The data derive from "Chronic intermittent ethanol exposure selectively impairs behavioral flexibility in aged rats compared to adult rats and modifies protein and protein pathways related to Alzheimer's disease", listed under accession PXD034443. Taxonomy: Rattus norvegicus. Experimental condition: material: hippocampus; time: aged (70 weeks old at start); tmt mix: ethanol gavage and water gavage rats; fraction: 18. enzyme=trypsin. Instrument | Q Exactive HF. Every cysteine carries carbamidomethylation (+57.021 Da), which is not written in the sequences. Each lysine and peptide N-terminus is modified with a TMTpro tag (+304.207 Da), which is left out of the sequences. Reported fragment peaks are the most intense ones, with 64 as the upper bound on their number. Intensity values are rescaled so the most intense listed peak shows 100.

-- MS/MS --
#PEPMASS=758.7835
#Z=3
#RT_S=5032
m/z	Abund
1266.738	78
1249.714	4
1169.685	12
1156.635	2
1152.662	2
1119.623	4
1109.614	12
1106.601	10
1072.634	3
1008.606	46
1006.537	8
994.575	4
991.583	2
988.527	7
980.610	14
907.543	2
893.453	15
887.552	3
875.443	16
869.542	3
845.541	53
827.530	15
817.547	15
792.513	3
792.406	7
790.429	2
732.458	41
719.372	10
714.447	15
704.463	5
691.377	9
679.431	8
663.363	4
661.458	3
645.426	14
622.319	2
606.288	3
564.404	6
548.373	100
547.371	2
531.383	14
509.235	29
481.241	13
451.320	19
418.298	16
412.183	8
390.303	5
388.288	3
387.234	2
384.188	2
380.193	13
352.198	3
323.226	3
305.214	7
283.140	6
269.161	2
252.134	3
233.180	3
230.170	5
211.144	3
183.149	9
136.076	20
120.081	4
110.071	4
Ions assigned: y1 +K 451.32, y2 +P 548.37, y3 +I 661.46, y5 +EP 887.55, y7 +GQ 1072.63, y8 +P 1169.69, y9 +P 1266.74, b1 +L 418.30, b2 +I 531.38, b3 +N 645.43, b4 +S 732.46, b5 +L 845.54, b6 +Y 1008.61, y5-H2O 869.54, y8-NH3 1152.66, y9-NH3 1249.71, b4-H2O 714.45, b5-H2O 827.53, b6-NH3 991.58, a1 390.30, a4 704.46, a5 817.55, a6 980.61, int PI-CO 183.15, int PI 211.14, int PPG 252.13, int PGQ 283.14, int PPGQ 380.19, int PGQE 412.18, int PPGQE 509.24, int PPGQEP 606.29, int PGQEPI 622.32, immonium Y 136.08, whole tag 305.21
Best candidate: LINSLYPPGQEPIPK 0.99
PTMs: only the fixed ones
Error: +0.3 ppm
Backbone bonds with an ion: 12 of 14
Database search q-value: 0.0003
Taxon: Rattus norvegicus
Precursor neutral mass: 2273.329 Da
Another precursor seems to contribute: AGTEETILYSDIDLK (3+), giving y2 564.40, b4 663.36, y3 679.43, b5 792.41, y4 792.51, b6 893.45, y5 907.54, y6 994.58, b7 1006.54, b8 1119.62